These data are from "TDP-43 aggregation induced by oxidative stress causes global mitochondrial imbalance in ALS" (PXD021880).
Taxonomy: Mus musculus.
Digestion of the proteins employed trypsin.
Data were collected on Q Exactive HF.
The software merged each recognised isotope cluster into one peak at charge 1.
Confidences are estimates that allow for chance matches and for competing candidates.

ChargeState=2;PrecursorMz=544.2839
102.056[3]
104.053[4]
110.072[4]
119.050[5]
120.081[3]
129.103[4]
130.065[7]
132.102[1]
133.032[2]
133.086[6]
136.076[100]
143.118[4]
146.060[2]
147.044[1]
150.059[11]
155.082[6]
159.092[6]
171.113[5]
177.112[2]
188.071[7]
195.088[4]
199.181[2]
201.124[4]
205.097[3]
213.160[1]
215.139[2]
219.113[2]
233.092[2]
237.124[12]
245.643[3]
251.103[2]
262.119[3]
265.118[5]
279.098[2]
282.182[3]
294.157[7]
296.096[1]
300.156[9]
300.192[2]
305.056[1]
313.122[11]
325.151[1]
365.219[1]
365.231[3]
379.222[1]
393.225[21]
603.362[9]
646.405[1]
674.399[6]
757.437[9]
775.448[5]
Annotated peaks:
- 150.059: y1+ +M
- 313.122: y2+ +Y
- 195.088: b2+ +HG
- 294.157: b3+ +V
- 393.225: b4+ +V
- 245.643: b5++ +P
- 603.362: b6+ +L
- 674.399: b7+ +A
- 775.448: b8+ +T
- 757.437: b8-H2O+
- 379.222: b8-H2O++
- 365.231: a4+
- 646.405: a7+
- 237.124: int(TY-CO)
- 265.118: int(TY)
- 282.182: int(PLA)
- 104.053: Imm-M
- 110.072: Imm-H
- 136.076: Imm-Y
Peptide: HGVVPLATYM
How sure: almost certain, 99%
Other candidates: -
Mods: none | Calculated monoisotopic mass: 1086.5532 Da | Mass error: +0.0 ppm | Bonds covered: 8 of 9 | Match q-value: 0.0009 | Measured neutral mass: 1086.553 Da